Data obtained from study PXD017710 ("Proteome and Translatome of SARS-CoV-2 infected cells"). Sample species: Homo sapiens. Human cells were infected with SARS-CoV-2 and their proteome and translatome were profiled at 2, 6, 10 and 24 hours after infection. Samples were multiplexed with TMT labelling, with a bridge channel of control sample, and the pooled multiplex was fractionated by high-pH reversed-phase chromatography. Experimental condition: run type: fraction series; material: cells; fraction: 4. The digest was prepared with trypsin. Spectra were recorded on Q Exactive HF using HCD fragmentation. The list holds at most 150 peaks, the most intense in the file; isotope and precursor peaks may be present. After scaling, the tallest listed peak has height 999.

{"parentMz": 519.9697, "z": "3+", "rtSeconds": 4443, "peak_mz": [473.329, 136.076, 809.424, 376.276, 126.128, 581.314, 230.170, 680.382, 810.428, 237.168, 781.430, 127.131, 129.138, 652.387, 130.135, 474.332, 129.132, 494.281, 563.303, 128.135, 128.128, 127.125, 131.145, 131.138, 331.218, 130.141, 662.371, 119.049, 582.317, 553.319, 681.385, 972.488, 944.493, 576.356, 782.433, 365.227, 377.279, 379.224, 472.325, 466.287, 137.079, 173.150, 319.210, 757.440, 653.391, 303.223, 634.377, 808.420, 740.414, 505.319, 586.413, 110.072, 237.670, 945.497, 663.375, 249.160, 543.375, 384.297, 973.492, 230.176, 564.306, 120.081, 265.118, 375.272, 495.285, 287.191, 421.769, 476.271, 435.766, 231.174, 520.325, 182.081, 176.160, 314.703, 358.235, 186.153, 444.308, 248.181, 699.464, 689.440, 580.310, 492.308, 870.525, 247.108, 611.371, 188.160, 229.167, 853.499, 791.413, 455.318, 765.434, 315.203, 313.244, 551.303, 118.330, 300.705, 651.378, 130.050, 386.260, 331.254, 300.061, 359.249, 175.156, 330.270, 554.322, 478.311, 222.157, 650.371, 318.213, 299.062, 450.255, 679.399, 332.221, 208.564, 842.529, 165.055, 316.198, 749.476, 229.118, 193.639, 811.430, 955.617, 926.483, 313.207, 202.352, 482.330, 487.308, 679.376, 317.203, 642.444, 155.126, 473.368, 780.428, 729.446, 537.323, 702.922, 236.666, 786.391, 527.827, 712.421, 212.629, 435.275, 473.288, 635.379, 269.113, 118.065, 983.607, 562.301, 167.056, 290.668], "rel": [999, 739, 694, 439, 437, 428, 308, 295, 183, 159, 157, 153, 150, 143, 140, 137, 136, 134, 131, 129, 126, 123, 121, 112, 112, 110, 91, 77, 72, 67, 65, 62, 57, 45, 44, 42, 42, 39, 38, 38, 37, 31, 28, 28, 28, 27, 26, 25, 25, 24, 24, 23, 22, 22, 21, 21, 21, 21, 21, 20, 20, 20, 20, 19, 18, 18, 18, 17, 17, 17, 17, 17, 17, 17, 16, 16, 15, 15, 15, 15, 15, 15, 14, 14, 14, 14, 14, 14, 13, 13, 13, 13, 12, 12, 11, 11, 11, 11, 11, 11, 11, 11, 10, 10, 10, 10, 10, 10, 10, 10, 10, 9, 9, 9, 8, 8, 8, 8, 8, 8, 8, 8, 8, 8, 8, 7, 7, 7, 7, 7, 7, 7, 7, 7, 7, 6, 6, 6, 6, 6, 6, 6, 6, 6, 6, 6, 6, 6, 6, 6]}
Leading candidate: (+229.16)-TYSVEYLPK(+229.16)
Certainty: 0.99
Monoisotopic mass: 1556.8856 Da
Precursor error: +1.1 ppm
Share of listed intensity explained: 85%
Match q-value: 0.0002
Protein match: Filamin-B (FLNB, O75369)
Taxon: Homo sapiens
Measured neutral mass: 1556.887 Da
Fragment matches:
y1 376.276
y2 473.329
y2++ 237.168
y3 586.413
y4 749.476
b1 331.218
b2 494.281
b3 581.314
b4 680.382
b5 809.424
b6 972.488
y1-NH3 359.249
y2-H2O 455.318
b2-H2O 476.271
b3-H2O 563.303
b4-H2O 662.371
b5-H2O 791.413
a1 303.223
a2 466.287
a3 553.319
a4 652.387
a5 781.430
a6 944.493
internal VE 229.118
imm(Y) 136.076
intact tag 230.170
reporter 126.128
reporter 127.125
reporter 127.131
reporter 128.128
reporter 128.135
reporter 129.132
reporter 129.138
reporter 130.135
reporter 130.141
reporter 131.138
reporter 131.145
imm(Y) M+1 137.079
intact tag M+1 231.174
y2++ M+1 237.670
b1 M+1 332.221
y1 M+1 377.279
y2 M+1 474.332
b2 M+1 495.285
a3 M+1 554.322
b3-H2O M+1 564.306
b3 M+1 582.317
a4 M+1 653.391
b4-H2O M+1 663.375
b4 M+1 681.385
a5 M+1 782.433
b5 M+1 810.428
b5 M+2 811.430
a6 M+1 945.497
b6 M+1 973.492